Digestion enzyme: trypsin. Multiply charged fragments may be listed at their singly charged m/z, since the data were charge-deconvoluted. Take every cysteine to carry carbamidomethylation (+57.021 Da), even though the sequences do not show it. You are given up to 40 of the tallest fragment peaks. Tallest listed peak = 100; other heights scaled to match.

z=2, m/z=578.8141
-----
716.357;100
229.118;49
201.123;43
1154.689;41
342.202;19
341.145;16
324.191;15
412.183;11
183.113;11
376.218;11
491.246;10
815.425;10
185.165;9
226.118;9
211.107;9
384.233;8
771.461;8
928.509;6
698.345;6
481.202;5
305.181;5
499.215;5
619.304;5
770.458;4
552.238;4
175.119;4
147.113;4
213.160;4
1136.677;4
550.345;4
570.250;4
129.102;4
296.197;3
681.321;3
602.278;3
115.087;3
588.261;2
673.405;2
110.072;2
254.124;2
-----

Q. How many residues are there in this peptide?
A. The peptide is 11 residues long.

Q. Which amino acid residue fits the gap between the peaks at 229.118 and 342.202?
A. They sit 113.084 apart, and that matches leucine or isoleucine (L/I) (residue mass 113.084).

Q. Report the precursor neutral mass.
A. Applying (m/z − 1.00728) × 2 yields 1155.614 Da.

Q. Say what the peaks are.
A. 147.113 is y(1), 305.181 is y(3), 376.218 is y(4), 491.246 is y(5), 619.304 is y(6), 716.357 is y(7), 815.425 is y(8), 928.509 is y(9), 229.118 is b(2), 342.202 is b(3), 129.102 is y(1)-18, 602.278 is y(6)-17, 698.345 is y(7)-18, 211.107 is b(2)-18, 324.191 is b(3)-18, 201.123 is a(2), 185.165 is VL-28 internal, 213.160 is VL internal, 226.118 is PQ internal, 341.145 is PQD internal, 412.183 is PQDA internal, 499.215 is PQDAS internal, 570.250 is PQDASA internal

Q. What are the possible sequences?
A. EVLVPQDASAK
P(correct): 99%

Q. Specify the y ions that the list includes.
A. y1, y3, y4, y5, y6, y7, y8 and y9.

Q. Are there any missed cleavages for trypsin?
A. Zero missed sites.

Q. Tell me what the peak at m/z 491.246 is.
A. Identity of m/z 491.246: y(5) - the last 5 residues (DASAK), charge 1+.

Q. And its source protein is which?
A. Congested-like trachea protein (LOC118271755, A0A2H1WCY2, Spodoptera frugiperda), residues 193 to 203.